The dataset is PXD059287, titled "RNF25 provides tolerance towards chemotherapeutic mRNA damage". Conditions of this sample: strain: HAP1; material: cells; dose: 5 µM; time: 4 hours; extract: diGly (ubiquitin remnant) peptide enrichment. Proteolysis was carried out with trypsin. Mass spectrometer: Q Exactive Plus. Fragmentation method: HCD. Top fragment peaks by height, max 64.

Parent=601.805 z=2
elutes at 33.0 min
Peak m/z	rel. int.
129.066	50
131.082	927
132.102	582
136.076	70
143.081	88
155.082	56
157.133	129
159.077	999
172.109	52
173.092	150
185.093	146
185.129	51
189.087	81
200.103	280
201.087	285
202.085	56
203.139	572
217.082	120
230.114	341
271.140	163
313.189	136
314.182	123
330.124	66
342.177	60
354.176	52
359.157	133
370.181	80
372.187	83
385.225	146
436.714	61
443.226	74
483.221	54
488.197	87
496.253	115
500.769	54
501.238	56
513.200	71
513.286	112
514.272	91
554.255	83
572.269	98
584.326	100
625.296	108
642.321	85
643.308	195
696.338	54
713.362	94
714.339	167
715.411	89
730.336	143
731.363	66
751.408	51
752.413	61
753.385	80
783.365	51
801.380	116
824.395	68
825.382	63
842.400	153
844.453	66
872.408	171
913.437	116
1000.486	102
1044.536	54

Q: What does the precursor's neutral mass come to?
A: Multiplying (m/z − 1.00728) by 2 gives a neutral mass of 1201.595 Da.

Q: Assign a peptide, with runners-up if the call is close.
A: SAAEEK(+114.04)AAQAL [0.99]

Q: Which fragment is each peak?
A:
y1: 132.102
y2: 203.139
y6: 715.411
y7: 844.453
y9: 1044.536
b2: 159.077
b3: 230.114
b4: 359.157
b5: 488.197
b6: 730.336
b7: 801.380
b8: 872.408
b8²⁺: 436.714
y2-H2O: 185.129
y3-H2O: 313.189
b7-H2O: 783.365
a2: 131.082
internal AA: 143.081
internal AQ-CO: 172.109
internal AE-CO: 173.092
internal AQ: 200.103
internal AE: 201.087
internal AAQ: 271.140
internal K(+114.04)A: 314.182
internal AAQA: 342.177
internal EK(+114.04)-H2O: 354.176
internal EK(+114.04): 372.187
internal EK(+114.04)A: 443.226
internal AEEK(+114.04): 572.269

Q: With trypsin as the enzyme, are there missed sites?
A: Count: 0.

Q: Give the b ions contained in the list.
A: b2, b3, b4, b5, b6, b7 and b8.

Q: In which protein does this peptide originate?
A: Reduced folate transporter (SLC19A1, P41440), residues 474 to 484.

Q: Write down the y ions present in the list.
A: y1, y2, y6, y7 and y9.